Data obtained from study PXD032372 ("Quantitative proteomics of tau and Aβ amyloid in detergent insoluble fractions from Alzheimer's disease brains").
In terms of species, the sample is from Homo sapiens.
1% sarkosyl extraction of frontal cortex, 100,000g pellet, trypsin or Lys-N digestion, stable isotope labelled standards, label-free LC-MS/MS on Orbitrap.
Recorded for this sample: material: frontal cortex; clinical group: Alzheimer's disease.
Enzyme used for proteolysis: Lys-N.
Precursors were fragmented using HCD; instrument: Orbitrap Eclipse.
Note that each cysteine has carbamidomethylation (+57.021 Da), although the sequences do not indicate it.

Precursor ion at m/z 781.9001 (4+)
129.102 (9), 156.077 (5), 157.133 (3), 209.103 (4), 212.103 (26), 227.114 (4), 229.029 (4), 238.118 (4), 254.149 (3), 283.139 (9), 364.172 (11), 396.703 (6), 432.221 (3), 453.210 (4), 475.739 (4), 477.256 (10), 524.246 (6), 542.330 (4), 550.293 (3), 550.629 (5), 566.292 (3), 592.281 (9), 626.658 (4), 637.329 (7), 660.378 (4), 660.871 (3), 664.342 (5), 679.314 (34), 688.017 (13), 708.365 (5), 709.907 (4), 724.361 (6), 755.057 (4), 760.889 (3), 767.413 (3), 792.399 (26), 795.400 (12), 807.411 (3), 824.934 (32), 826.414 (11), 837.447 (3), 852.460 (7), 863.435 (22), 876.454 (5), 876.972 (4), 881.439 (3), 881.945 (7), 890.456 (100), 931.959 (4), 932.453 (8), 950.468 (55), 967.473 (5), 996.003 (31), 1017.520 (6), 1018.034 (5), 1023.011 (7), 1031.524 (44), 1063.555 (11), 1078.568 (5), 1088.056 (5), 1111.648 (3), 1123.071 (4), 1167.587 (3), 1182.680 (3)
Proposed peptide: KKVADALTNAVAHVDDMPNALSALSDLHAH
Estimated confidence: confident
Other contenders: none
Modified residues: none | Molecular formula: C134H218N40O44S | Theoretical neutral mass: 3123.5771 Da | Precursor error: -1.9 ppm | Bonds covered: 20 of 29 | Protein match: Hemoglobin subunit alpha (HBA1, P69905) | Taxon: Homo sapiens
Ion assignments: b2++ = 129.102, y1 = 156.077, y2-H2O = 209.103, internal PN = 212.103, y2 = 227.114, internal PNA = 283.139, y3 = 364.172, y7++ = 396.703, y8++ = 432.221, internal SDLH = 453.210, y9++ = 475.739, y4 = 477.256, b5 = 542.330, b16+++ = 550.293, b16+++ isotope = 550.629, y5 = 592.281, b13++ = 660.378, b19+++ = 664.342, y6 = 679.314, b20+++ = 688.017, b14++ = 709.907, b15++ = 767.413, y7 = 792.399, b16++ = 824.934, y8 = 863.435, b17-NH3++ = 881.945, b17++ = 890.456, y9-H2O = 932.453, y9 = 950.468, b19++ = 996.003, b20-NH3++ = 1023.011, b20++ = 1031.524, y10 = 1063.555, b21++ = 1088.056, b11 = 1111.648, b22-NH3++ = 1123.071, b12 = 1182.680